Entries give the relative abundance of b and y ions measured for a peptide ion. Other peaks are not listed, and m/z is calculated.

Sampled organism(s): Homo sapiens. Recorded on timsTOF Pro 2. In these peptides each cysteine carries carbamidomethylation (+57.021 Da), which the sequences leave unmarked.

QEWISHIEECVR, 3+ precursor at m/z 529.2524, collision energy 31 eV
274.187 29 y2
434.218 25 y3
471.727 31 y7²⁺
515.243 57 y8²⁺
557.272 16 b4
563.261 17 y4
571.785 36 y9²⁺
664.824 62 y10²⁺
692.303 100 y5
729.346 36 y11²⁺
805.387 39 y6
942.446 45 y7
1029.478 4 y8

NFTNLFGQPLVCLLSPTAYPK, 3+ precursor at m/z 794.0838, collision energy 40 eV
579.314 47 y5
590.293 73 b5
729.905 73 y13²⁺
793.934 100 y14²⁺
922.442 59 b8
989.567 18 y9
1019.495 80 b9
1060.066 62 y19²⁺
1132.579 44 b10
1133.601 56 y20²⁺
1231.647 49 b11
1248.666 59 y11
1361.750 62 y12
1458.802 44 y13

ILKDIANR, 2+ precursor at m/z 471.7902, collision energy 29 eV
360.199 35 y3
470.297 34 b4
473.283 100 y4
588.310 90 y5
716.405 64 y6
829.489 19 y7

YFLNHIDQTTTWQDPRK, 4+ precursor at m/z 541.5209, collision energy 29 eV
147.113 5 y1
311.139 26 b2
322.180 58 y5²⁺
400.267 64 y3
415.219 100 y6²⁺
515.294 39 y4
516.267 47 y8²⁺
538.266 30 b4
617.299 51 b10²⁺
643.352 91 y5
675.325 30 b5
688.334 71 y11²⁺
744.876 63 y12²⁺
788.409 37 b6
813.405 25 y13²⁺
829.432 39 y6
930.479 34 y7
1031.495 64 b8
1031.527 26 y8
1233.590 23 b10

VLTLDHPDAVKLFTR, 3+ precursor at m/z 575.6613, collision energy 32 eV
417.763 52 y7²⁺
423.235 42 y3
523.803 85 y9²⁺
536.319 6 y4
592.333 73 y10²⁺
649.846 58 y11²⁺
664.414 46 y5
679.377 17 b6
706.388 37 y12²⁺
756.912 100 y13²⁺
813.454 46 y14²⁺
834.520 15 y7
949.547 6 y8
962.494 64 b9
1046.599 29 y9
1183.658 85 y10

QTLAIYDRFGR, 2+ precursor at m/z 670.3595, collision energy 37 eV
379.209 100 y3
414.235 58 b4
527.319 34 b5
535.310 49 y4
650.337 34 y5
805.409 50 b7
813.400 34 y6
926.484 28 y7
997.521 37 y8
1165.600 21 b10

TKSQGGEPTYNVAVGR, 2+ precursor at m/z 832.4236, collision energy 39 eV
402.246 45 y4
445.241 43 b4
501.314 57 y5
615.357 63 y6
688.326 55 b7
778.421 40 y7
785.379 56 b8
976.521 94 y9
1049.490 43 b10
1105.564 28 y10
1162.585 52 y11
1163.533 100 b11
1219.607 43 y12
1262.601 77 b12
1333.638 9 b13
1434.697 38 y14

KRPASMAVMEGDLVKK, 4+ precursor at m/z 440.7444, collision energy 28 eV
275.208 56 y2
285.203 64 b2
336.187 97 b6²⁺
371.705 87 b7²⁺
374.276 64 y3
421.239 71 b8²⁺
453.293 7 b4
460.250 64 y8²⁺
487.360 56 y4
540.325 54 b5
602.387 34 y5
637.305 27 b12²⁺
654.339 18 y12²⁺
659.409 42 y6
671.366 100 b6
742.403 44 b7
743.381 48 b14²⁺
788.451 28 y7
807.429 37 b15²⁺
841.471 29 b8
919.492 37 y8

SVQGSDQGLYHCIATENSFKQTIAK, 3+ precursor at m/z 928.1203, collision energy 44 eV
315.166 100 b3
432.282 80 y4
518.793 50 y9²⁺
574.247 81 b6
583.314 61 y10²⁺
633.838 27 y11²⁺
669.357 19 y12²⁺
688.435 8 y6
725.899 97 y13²⁺
835.504 50 y7
872.411 44 b9
874.443 47 y15²⁺
922.536 37 y8
955.975 58 y16²⁺
974.429 56 b18²⁺
1036.579 66 y9
1041.028 75 y18²⁺
1105.057 82 y19²⁺
1162.571 61 y20²⁺
1165.621 58 y10
1206.087 84 y21²⁺
1234.597 66 y22²⁺
1298.627 65 y23²⁺
1337.706 67 y12
1516.685 33 b14
1617.733 42 b15

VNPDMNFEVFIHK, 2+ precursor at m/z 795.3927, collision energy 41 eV
284.172 30 y2
397.256 46 y3
426.198 34 b4
544.324 57 y4
643.393 100 y5
772.435 60 y6
818.350 26 b7
919.504 30 y7
947.393 30 b8
1033.547 46 y8
1164.587 23 y9
1279.614 43 y10
1306.614 29 b11
1376.667 39 y11

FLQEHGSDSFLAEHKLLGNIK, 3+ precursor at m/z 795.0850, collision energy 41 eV
431.261 82 y4
461.795 24 y8²⁺
501.220 32 b9²⁺
518.261 44 b4
544.345 39 y5
561.835 58 y10²⁺
618.377 41 y11²⁺
655.320 55 b5
657.429 49 y6
785.524 31 y7
799.373 33 b7
836.457 66 y15²⁺
863.913 65 b15²⁺
864.968 42 y16²⁺
914.400 40 b8
922.583 20 y8
933.497 28 y17²⁺
976.997 45 b17²⁺
998.018 14 y18²⁺
1001.432 39 b9
1051.626 47 y9
1062.048 42 y19²⁺
1062.529 54 b19²⁺
1119.071 51 b20²⁺
1122.663 100 y10
1148.501 31 b10
1332.622 39 b12
1461.664 54 b13
1584.874 28 y14

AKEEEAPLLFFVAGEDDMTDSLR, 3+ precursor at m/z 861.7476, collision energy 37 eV
375.235 64 y3
490.262 52 y4
491.266 52 b9²⁺
541.227 54 y9²⁺
564.800 84 b10²⁺
569.738 67 y10²⁺
587.267 50 b5
591.310 27 y5
605.256 42 y11²⁺
638.335 56 b11²⁺
654.790 83 y12²⁺
658.304 67 b6
687.869 100 b12²⁺
722.350 32 y6
723.387 48 b13²⁺
728.325 47 y13²⁺
751.898 45 b14²⁺
801.859 84 y14²⁺
816.419 56 b15²⁺
837.377 48 y7
868.441 31 b8
952.404 36 y8
963.469 39 y17²⁺
981.525 41 b9
998.988 36 y18²⁺
1081.447 36 y9
1128.594 29 b10
1138.468 48 y10
1209.505 71 y11
1275.662 47 b11
1308.574 16 y12
1374.730 36 b12
1455.642 58 y13

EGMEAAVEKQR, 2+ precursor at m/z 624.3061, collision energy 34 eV
318.112 53 b3
431.272 70 y3
447.154 35 b4
518.192 38 b5
560.315 44 y4
589.229 43 b6
659.383 45 y5
688.297 44 b7
730.421 57 y6
801.458 100 y7
817.340 43 b8
930.500 60 y8
1061.541 55 y9